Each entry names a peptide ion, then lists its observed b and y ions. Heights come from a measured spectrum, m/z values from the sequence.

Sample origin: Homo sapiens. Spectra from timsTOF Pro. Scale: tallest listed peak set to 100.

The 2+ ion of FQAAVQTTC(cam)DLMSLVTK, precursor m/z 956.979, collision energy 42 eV
(276.1343, 62) (b2)
(347.1714, 100) (b3)
(347.2289, 56) (y3)
(418.2085, 68) (b4)
(460.3130, 43) (y4)
(645.3355, 61) (b6)
(791.4695, 53) (y7)
(847.4308, 16) (b8)
(1268.6224, 53) (y11)
(1396.6810, 6) (y12)
(1495.7495, 30) (y13)

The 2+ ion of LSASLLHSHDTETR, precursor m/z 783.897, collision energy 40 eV
(276.1666, 42) (y2)
(405.2092, 66) (y3)
(472.2766, 66) (b5)
(506.2569, 42) (y4)
(621.2839, 38) (y5)
(758.3428, 47) (y6)
(809.4516, 50) (b8)
(845.3748, 100) (y7)
(946.5105, 52) (b9)
(982.4337, 70) (y8)
(1061.5375, 68) (b10)
(1095.5178, 34) (y9)
(1208.6018, 34) (y10)
(1291.6277, 33) (b12)
(1295.6339, 32) (y11)

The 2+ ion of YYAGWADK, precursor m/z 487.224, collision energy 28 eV
(262.1397, 28) (y2)
(327.1339, 23) (b2)
(333.1768, 26) (y3)
(398.1711, 28) (b3)
(519.2562, 17) (y4)
(576.2776, 30) (y5)
(647.3148, 56) (y6)
(810.3781, 100) (y7)

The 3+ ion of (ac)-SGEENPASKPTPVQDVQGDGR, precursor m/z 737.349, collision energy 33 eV
(232.1404, 49) (y2)
(316.1139, 36) (b3)
(316.1616, 48) (y6^2)
(404.1888, 33) (y4)
(445.1565, 10) (b4)
(535.7649, 42) (y10^2)
(742.3786, 33) (y14^2)
(746.3428, 23) (y7)
(826.4235, 100) (y16^2)
(874.4013, 27) (y8)
(883.4450, 35) (y17^2)
(1268.6229, 33) (y12)

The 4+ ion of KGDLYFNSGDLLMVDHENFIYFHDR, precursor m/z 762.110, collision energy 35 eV
(425.7140, 64) (y6^2)
(427.2048, 28) (y3)
(499.2481, 66) (y7^2)
(574.2732, 65) (y4)
(577.2980, 49) (b5)
(689.3204, 84) (y10^2)
(724.3665, 32) (b6)
(737.3365, 100) (y5)
(796.3680, 51) (y12^2)
(838.4094, 25) (b7)
(850.4206, 38) (y6)
(861.8883, 71) (y13^2)
(918.4303, 41) (y14^2)
(967.9513, 51) (b17^2)
(974.9724, 41) (y15^2)
(982.4629, 31) (b9)
(997.4890, 41) (y7)
(1024.9728, 60) (b18^2)
(1097.4899, 41) (b10)
(1098.5070, 32) (b19^2)
(1104.5126, 48) (y18^2)
(1210.5739, 40) (b11)

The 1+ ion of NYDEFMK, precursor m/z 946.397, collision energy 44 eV
(278.1135, 51) (b2)
(278.1533, 32) (y2)
(393.1405, 56) (b3)
(425.2217, 57) (y3)
(522.1830, 23) (b4)
(554.2643, 64) (y4)
(669.2515, 65) (b5)
(669.2913, 100) (y5)
(800.2920, 31) (b6)
(832.3546, 62) (y6)

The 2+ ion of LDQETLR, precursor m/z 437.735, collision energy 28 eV
(288.2030, 32) (y2)
(389.2507, 80) (y3)
(518.2933, 35) (y4)
(646.3519, 25) (y5)
(761.3788, 100) (y6)

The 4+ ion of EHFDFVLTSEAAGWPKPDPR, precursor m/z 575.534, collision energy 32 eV
(267.1088, 98) (b2)
(272.1717, 67) (y2)
(414.1772, 100) (b3)
(484.2514, 32) (y4)
(529.2042, 78) (b4)
(547.7907, 61) (y10^2)
(612.3120, 51) (y11^2)
(674.3144, 55) (b12^2)
(676.2725, 69) (b5)
(706.3519, 46) (y13^2)
(709.3992, 60) (y6)
(775.3409, 58) (b6)
(888.4250, 42) (b7)
(952.4999, 47) (y8)
(1014.4785, 40) (b18^2)
(1094.5741, 26) (y10)
(1223.6167, 13) (y11)

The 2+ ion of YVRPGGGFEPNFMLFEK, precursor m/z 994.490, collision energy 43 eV
(423.2238, 83) (y3)
(630.3358, 71) (b6)
(834.4257, 100) (b8)
(963.4683, 95) (b9)
(1174.5640, 68) (b11)
(1452.6729, 8) (b13)

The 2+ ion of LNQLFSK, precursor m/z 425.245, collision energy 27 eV
(356.1928, 85) (b3)
(381.2133, 100) (y3)
(494.2973, 40) (y4)
(622.3559, 94) (y5)
(736.3988, 100) (y6)

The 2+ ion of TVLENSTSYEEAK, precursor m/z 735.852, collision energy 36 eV
(314.2074, 100) (b3)
(476.2351, 21) (y4)
(726.3304, 68) (y6)
(914.4102, 38) (y8)
(1028.4531, 67) (y9)
(1124.5106, 87) (b10)
(1157.4957, 76) (y10)
(1270.5797, 82) (y11)

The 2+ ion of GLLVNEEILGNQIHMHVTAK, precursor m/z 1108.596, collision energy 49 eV
(284.1969, 100) (b3)
(418.2660, 53) (y4)
(555.3250, 55) (y5)
(626.3508, 45) (b6)
(686.3654, 58) (y6)
(755.3934, 55) (b7)
(823.4243, 58) (y7)
(868.4775, 39) (b8)
(981.5615, 52) (b9)
(1235.6313, 58) (y11)
(1348.7155, 27) (y12)

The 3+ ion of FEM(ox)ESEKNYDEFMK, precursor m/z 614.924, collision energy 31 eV
(278.1533, 47) (y2)
(335.1493, 47) (y5^2)
(425.2217, 44) (y3)
(537.7499, 46) (y8^2)
(554.2643, 39) (y4)
(587.7397, 67) (b9^2)
(640.2283, 39) (b5)
(645.2532, 45) (b10^2)
(645.7872, 57) (y10^2)
(669.2913, 38) (y5)
(710.3085, 57) (y11^2)
(783.8262, 64) (y12^2)
(832.3546, 50) (y6)
(848.3475, 47) (y13^2)
(848.8289, 40) (b13^2)
(946.3975, 100) (y7)
(1074.4924, 78) (y8)
(1203.5350, 30) (y9)

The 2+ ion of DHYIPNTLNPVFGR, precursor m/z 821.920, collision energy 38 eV
(253.0931, 57) (b2)
(416.1565, 58) (b3)
(529.2405, 84) (b4)
(802.4570, 33) (y7)
(903.5047, 26) (y8)
(1017.5476, 5) (y9)
(1114.6003, 100) (y10)
(1227.6844, 29) (y11)